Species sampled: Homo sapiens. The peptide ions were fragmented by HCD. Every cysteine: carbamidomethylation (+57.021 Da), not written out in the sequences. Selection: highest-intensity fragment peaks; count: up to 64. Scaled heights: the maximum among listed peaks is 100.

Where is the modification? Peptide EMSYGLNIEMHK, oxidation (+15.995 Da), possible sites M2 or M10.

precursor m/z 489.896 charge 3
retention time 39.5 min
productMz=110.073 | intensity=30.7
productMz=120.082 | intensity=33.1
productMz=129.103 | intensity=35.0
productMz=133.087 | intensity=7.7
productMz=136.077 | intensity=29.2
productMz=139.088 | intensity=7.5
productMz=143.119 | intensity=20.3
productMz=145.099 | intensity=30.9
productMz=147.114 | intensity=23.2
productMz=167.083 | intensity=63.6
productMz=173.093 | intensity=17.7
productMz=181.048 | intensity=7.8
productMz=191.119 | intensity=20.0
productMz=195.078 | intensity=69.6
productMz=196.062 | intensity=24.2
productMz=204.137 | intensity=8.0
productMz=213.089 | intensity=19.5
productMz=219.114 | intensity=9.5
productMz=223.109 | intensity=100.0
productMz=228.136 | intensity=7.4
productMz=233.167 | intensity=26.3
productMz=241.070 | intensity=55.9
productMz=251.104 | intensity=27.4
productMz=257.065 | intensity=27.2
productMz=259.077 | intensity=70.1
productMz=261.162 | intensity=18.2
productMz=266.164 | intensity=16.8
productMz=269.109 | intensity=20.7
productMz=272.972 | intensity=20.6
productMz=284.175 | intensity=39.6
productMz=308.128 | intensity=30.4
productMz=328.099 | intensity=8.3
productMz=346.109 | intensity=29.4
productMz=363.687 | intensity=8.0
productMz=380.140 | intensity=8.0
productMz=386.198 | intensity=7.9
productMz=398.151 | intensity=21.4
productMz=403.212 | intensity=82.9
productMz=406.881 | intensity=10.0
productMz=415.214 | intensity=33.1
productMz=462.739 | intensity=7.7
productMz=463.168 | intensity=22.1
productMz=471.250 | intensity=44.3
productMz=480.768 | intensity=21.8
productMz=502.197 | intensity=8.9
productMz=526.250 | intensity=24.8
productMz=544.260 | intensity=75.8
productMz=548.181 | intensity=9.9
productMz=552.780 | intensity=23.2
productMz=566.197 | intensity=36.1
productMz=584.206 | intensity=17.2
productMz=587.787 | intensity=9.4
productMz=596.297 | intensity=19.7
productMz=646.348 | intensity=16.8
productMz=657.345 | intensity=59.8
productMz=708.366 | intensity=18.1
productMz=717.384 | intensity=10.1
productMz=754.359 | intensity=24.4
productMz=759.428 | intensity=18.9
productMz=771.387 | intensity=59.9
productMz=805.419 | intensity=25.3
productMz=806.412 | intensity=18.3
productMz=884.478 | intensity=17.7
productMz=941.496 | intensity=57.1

The site that agrees with y4 at 544.260, y5 at 657.345 and y6 at 771.387 is M2 and not M10. The modification resides on M2; written in full, EM(+15.99)SYGLNIEMHK.

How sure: secure, 99%
Peak annotations: 147.114 [y1] | 284.175 [y2] | 415.214 [y3] | 544.260 [y4] | 657.345 [y5] | 771.387 [y6] | 386.198 [y6++] | 884.478 [y7] | 941.496 [y8] | 471.250 [y8++] | 552.780 [y9++] | 596.297 [y10++] | 584.206 [b5] | 129.103 [y1-H2O] | 266.164 [y2-H2O] | 526.250 [y4-H2O] | 754.359 [y6-NH3] | 462.739 [y8-NH3++] | 587.787 [y10-NH3++] | 213.089 [b2-CH4SO] | 259.077 [b2-H2O] | 346.109 [b3-H2O] | 566.197 [b5-H2O] | 223.109 [internal-SY-CO] | 228.136 [internal-LN] | 251.104 [internal-SY] | 269.109 [internal-MH] | 308.128 [internal-SYG] | 380.140 [internal-EMH-H2O] | 398.151 [internal-EMH] | 110.073 [Imm-H] | 136.077 [Imm-Y]